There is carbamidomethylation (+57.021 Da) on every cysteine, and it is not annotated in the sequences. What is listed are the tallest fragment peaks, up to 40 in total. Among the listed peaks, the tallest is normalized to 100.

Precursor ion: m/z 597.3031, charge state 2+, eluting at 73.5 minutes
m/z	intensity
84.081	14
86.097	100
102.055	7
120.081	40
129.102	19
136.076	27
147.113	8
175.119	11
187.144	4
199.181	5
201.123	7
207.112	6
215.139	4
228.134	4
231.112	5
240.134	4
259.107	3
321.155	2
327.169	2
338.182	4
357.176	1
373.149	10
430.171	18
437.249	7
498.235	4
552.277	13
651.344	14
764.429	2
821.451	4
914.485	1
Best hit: (-17.03)-QFNGLVDVYR [99%]
Elemental formula: C55H80N14O16
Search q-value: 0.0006
Neutral mass: 1192.592 Da
Interpreted peaks:
* 86.097 = imm. L/I
* 120.081 = imm. F
* 136.076 = imm. Y
* 430.171 = b4
* 651.344 = y5
* 552.277 = y4
* 175.119 = y1
* 373.149 = b3
* 437.249 = y3
* 231.112 = a2
* 338.182 = y2
* 821.451 = y7
* 259.107 = b2
* 321.155 = y2-NH3
* 764.429 = y6

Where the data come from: Digest: trypsin. Instrument = Q Exactive HF.